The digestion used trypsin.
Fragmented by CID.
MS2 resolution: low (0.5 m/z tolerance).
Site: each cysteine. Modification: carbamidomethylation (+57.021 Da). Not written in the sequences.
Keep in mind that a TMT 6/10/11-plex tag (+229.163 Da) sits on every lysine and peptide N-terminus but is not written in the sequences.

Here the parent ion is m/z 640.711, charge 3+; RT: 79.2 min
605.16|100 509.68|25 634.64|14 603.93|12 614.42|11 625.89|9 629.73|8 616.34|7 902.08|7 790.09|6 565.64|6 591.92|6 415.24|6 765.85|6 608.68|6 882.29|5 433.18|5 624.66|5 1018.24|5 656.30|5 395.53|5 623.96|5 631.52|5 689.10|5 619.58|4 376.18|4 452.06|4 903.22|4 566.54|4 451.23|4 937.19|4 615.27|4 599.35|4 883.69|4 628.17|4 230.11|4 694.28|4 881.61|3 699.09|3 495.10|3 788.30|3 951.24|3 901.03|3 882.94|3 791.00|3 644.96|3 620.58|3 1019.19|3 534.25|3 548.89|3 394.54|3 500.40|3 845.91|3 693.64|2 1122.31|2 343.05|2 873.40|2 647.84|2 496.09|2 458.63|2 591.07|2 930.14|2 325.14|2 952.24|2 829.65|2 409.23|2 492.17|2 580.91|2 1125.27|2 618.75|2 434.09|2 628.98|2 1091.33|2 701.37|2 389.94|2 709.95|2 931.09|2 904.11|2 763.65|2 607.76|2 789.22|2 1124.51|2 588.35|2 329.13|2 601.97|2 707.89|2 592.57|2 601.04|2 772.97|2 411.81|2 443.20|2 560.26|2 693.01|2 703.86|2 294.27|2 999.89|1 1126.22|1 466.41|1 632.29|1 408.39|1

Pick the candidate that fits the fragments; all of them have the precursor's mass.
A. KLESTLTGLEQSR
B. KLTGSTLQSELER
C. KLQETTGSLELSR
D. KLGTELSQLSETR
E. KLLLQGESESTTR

A, that is, KLESTLTGLEQSR.

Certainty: secure, 99%
Fragment annotation:
b5(2+) 509.68
precursor-18(3+) 634.64
y5-18 614.42
b3 829.65